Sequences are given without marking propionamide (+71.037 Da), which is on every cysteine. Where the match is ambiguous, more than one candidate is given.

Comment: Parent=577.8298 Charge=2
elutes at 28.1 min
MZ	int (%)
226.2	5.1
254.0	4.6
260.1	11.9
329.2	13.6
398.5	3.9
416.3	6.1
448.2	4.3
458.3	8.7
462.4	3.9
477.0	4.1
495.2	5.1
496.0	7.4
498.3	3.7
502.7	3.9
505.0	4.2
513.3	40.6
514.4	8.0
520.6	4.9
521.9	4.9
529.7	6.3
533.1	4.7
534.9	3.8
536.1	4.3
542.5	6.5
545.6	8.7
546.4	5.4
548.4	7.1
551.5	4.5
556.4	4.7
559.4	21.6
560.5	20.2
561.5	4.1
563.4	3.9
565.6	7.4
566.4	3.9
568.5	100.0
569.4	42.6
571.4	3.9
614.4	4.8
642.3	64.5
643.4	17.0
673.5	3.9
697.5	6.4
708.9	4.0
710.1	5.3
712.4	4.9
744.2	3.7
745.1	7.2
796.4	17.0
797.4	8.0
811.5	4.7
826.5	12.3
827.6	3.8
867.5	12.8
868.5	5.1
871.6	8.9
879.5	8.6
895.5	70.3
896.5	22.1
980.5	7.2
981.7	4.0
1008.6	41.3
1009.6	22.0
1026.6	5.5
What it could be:
1. RGDELAPGVLK, near certain, 99%
Modified residues: none
Calculated mass: 1153.6455 Da
Matched intensity: 62%
Bonds covered: 8 of 10
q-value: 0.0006
Labelled peaks: 260.1 -> y2; 329.2 -> b3; 416.3 -> y4; 458.3 -> b4; 513.3 -> y5; 514.4 -> y5 13C; 568.5 -> precursor-18^2; 571.4 -> b5; 642.3 -> b6; 643.4 -> b6 13C; 697.5 -> y7; 796.4 -> b8; 797.4 -> b8 13C; 826.5 -> y8; 827.6 -> y8 13C; 867.5 -> a9; 895.5 -> b9; 896.5 -> b9 13C; 1008.6 -> b10; 1009.6 -> b10 13C

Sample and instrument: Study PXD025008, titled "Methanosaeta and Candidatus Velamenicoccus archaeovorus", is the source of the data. Experimental condition: run type: fraction series; organism: Methanosaeta and Candidatus Velamenicoccus archaeovorus (enrichment culture); material: cells; medium: methanogenic medium with limonene as carbon source; fraction: gel slice 02. Enzyme: trypsin. How were the spectra acquired? On LTQ Orbitrap Velos, using CID. Expect fragment mass errors of up to 0.5 m/z.